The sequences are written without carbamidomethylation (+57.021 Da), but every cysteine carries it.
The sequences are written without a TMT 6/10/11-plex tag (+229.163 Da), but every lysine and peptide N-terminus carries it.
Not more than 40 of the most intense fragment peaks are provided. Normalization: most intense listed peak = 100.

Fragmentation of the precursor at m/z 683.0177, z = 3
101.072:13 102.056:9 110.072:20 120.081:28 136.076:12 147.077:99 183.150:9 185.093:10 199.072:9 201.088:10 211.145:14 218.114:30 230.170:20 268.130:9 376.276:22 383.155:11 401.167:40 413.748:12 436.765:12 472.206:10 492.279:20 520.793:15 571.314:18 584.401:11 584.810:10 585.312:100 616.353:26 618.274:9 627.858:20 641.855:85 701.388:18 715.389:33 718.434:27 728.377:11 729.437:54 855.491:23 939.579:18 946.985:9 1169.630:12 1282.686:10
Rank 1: FLLDHQGELFPSTDAQ (confidence 99%)
Modifications: only the fixed ones
Backbone bonds with an ion: 9 of 15
Species: Rattus norvegicus
Observed mass: 2046.031 Da
Peak identities: 101.072 [imm Q] | 102.056 [imm E] | 110.072 [imm H] | 120.081 [imm F] | 147.077 [y(1)] | 185.093 [internal PS] | 201.088 [y(2)-NH3] | 218.114 [y(2)] | 230.170 [cleaved tag] | 401.167 [internal PSTD] | 472.206 [internal PSTDA] | 492.279 [b(6)^2] | 520.793 [b(7)^2] | 585.312 [b(8)^2] | 618.274 [y(6)] | 641.855 [b(9)^2] | 715.389 [b(10)^2] | 718.434 [b(4)] | 855.491 [b(5)]

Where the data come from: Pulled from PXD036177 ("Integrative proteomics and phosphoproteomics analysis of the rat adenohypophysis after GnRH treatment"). The sample analysed here came from Rattus norvegicus. Experimental condition: material: adenohypophysis; multiplexed conditions: negative control and GnRH (gonadorelin) treated. The digest was prepared with trypsin. Tandem mass spectra were obtained on Q Exactive HF by means of HCD fragmentation.